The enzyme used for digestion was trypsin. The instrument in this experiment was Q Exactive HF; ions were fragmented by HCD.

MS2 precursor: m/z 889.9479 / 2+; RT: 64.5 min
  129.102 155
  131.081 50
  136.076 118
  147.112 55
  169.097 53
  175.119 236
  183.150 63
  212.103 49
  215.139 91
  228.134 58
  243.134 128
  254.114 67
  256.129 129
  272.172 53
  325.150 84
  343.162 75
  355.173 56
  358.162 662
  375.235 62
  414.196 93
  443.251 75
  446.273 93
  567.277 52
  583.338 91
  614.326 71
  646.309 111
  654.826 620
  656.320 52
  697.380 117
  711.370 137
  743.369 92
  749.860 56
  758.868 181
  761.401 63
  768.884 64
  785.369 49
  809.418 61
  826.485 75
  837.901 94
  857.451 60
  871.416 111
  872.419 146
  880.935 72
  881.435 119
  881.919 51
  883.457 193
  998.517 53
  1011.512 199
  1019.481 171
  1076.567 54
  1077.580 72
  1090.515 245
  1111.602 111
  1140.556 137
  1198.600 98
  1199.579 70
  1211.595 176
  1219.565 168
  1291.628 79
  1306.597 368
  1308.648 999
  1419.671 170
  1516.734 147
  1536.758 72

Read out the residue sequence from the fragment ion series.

The precursor, m/z 889.9479 with charge state 2+, has neutral mass 1777.881 Da.

y ions read from the C-terminal end; the starting point is water plus a proton (19.018):
y1 175.119: +156.101 = R
y3 375.235: +200.116 = a gap that could be L/I + S, or T + V
y4 446.273: +71.038 = A
y5 583.338: +137.065 = H
y6 697.380: +114.042 = N
y7 883.457: +186.077 = W
y8 1011.512: +128.055 = Q
y9 1140.556: +129.044 = E
y10 1211.595: +71.039 = A
y11 1308.648: +97.053 = P
y13 1536.758: +228.110 = a gap that could be D + L/I, or E + V, or M + P
What remains between the final y ion and the whole peptide (MH+)? 242.13 = a gap that could be E + L/I, or K + N

b ions read from the N-terminal end; the starting point is a proton (1.007):
b2 243.134: +242.127 = a gap that could be E + L/I, or K + N
b3 358.162: +115.028 = D

Between the cleavages of b 358.162 and y 1308.648, by the precursor mass: 113.09 = L/I

Putting the steps together: <242.127>DLPAEQWNHA<200.116>R. This is not a full sequence. Leu and Ile weigh the same, so both are written L.

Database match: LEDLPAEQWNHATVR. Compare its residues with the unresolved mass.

The gap of 242.127 is LE, calculated 242.127.
The gap of 200.116 is TV, calculated 200.116.
Whole peptide: calculated 1777.875 Da, measured 1777.881.

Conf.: firm, 99%
What each peak is: y1 175.119, y3 375.235, y4 446.273, y5 583.338, y6 697.380, y7 883.457, y8 1011.512, y9 1140.556, y10 1211.595, y11 1308.648, y11^2 654.826, y12^2 711.370, y13 1536.758, y13^2 768.884, b2 243.134, b3 358.162, y11-17 1291.628, y11-17^2 646.309, a2 215.139, prec-18^2 880.935, prec-17^2 881.435, internal PA 169.097